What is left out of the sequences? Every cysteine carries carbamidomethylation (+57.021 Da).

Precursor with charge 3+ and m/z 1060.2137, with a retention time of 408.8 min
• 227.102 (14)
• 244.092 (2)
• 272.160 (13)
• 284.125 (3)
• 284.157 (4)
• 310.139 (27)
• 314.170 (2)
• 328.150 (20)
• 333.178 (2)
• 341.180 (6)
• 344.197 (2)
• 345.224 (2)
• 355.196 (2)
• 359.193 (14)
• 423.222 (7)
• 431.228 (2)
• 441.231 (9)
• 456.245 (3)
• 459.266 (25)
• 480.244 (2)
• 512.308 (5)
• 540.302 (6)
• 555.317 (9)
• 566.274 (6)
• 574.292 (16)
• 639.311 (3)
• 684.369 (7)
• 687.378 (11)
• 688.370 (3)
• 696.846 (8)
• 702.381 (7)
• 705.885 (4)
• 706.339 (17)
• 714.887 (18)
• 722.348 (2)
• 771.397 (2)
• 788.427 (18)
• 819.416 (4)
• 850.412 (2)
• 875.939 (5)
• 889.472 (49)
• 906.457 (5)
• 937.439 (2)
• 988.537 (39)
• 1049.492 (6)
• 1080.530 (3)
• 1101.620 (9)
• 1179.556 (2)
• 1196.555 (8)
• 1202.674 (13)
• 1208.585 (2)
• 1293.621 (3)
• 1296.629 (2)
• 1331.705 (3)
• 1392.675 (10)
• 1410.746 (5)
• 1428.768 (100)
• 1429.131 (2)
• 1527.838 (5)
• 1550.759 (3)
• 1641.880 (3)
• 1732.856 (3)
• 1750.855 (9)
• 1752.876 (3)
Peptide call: SIASPVFSYQQSLENVPETLVTTIDNGLR
Match confidence: firm, 99%
Modifications: none; Chemical formula: C140H224N36O48; Error: -0.0 ppm; Cleavages seen: 20 of 28; Source protein: Mitochondrial-processing peptidase subunit beta (TRIADDRAFT_63547, B3RIC4); Residues: 25-53; Measured neutral mass: 3177.619 Da; Termini: one end was not made by the enzyme
Interpreted peaks: 227.102 [PE internal], 244.092 [EN internal], 272.160 [b3], 310.139 [PET-H2O internal], 328.150 [PET internal], 341.180 [b4-H2O], 344.197 [y6++], 345.224 [y3], 355.196 [ASPV internal], 359.193 [b4], 431.228 [SPVF internal], 441.231 [PETL internal], 456.245 [b5], 459.266 [y4], 540.302 [PETLV internal], 555.317 [b6], 574.292 [y5], 684.369 [b7-H2O], 687.378 [y6], 702.381 [b7], 705.885 [y13-H2O++], 714.887 [y13++], 722.348 [PVFSYQ internal], 771.397 [b8-H2O], 788.427 [y7], 889.472 [y8], 988.537 [y9], 1080.530 [b10], 1101.620 [y10], 1202.674 [y11], 1208.585 [b11], 1331.705 [y12], 1428.768 [y13], 1527.838 [y14], 1641.880 [y15], 1732.856 [b16-H2O], 1750.855 [b16]

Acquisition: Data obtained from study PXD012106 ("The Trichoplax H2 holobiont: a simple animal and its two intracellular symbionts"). Organism: Trichoplax sp. H2. Conditions of this sample: material: whole animals. enzyme=trypsin. Instrument used: Q Exactive. Fragmentation used: HCD.